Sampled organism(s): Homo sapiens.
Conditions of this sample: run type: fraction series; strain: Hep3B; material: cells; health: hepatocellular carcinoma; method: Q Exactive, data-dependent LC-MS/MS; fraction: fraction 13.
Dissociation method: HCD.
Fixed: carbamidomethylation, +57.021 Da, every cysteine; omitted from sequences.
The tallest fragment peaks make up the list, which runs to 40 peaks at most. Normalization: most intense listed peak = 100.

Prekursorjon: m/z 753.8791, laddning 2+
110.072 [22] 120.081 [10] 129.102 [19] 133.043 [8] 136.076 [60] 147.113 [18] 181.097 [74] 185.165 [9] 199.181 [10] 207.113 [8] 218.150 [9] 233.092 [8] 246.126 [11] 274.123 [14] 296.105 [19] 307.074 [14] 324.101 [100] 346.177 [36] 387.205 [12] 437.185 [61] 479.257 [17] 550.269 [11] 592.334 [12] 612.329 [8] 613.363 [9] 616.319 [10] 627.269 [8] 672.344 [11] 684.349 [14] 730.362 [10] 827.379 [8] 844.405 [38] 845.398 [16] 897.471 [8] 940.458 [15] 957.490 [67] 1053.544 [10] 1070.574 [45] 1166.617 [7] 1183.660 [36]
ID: YCLIINNHNFAK
Confidence in the match: confident
Formula: C68H103N19O18S | Intensity explained: 74% | Species: Homo sapiens
Ion assignments:
110.072 [22][imm H] 120.081 [10][imm F] 129.102 [19][y1-H2O] 133.043 [8][imm C(cam)] 136.076 [60][imm Y] 147.113 [18][y1] 181.097 [74][none] 185.165 [9][none] 199.181 [10][none] 207.113 [8][none] 218.150 [9][y2] 233.092 [8][none] 246.126 [11][int CL-CO] 274.123 [14][int CL] 296.105 [19][a2] 307.074 [14][none] 324.101 [100][b2] 346.177 [36][none] 387.205 [12][int CLI] 437.185 [61][b3] 479.257 [17][y4] 550.269 [11][b4] 592.334 [12][y10++] 612.329 [8][none] 613.363 [9][none] 616.319 [10][y5] 627.269 [8][none] 672.344 [11][y11++] 684.349 [14][none] 730.362 [10][y6] 827.379 [8][y7-NH3] 844.405 [38][y7] 845.398 [16][none] 897.471 [8][none] 940.458 [15][y8-NH3] 957.490 [67][y8] 1053.544 [10][y9-NH3] 1070.574 [45][y9] 1166.617 [7][none] 1183.660 [36][y10]